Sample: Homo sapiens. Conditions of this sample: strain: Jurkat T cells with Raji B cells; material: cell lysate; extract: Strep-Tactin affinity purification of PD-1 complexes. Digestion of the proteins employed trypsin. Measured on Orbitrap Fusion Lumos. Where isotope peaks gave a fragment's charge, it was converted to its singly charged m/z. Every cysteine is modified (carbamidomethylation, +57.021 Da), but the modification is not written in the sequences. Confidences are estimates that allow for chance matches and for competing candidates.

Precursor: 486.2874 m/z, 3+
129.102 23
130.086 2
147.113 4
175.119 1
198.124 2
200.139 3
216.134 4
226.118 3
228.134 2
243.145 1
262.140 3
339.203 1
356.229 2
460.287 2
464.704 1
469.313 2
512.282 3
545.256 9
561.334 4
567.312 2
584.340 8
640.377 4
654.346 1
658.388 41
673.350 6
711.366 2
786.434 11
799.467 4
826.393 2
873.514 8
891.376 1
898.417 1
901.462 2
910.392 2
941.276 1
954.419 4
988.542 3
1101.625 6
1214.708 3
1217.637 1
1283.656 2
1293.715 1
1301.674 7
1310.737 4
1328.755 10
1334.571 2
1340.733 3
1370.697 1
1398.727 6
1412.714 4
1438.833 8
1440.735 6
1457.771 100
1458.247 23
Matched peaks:
- 147.11: y1
- 460.29: y4
- 561.33: y5
- 658.39: y6
- 873.51: y8
- 988.54: y9
- 1101.63: y10
- 1214.71: y11
- 1328.76: y12
- 243.15: b2
- 356.23: b3
- 469.31: b4
- 584.34: b5
- 799.47: b7
- 1310.74: b12
- 129.10: y1-H2O
- 130.09: y1-NH3
- 640.38: y6-H2O
- 226.12: b2-NH3
- 339.20: b3-NH3
- 567.31: b5-NH3
- 654.35: b6-NH3
- 1293.72: b12-NH3
- 512.28: internal-PTANK
Peptide: KNILDSKPTANKK [secure]
Modifications: none
Elemental formula: C63H113N19O20
Matched intensity: 39%
Cleavages seen: 9 of 12
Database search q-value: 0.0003
From protein: Coronin-1C (CORO1C, Q9ULV4)
Organism: Homo sapiens
Measured neutral mass: 1455.840 Da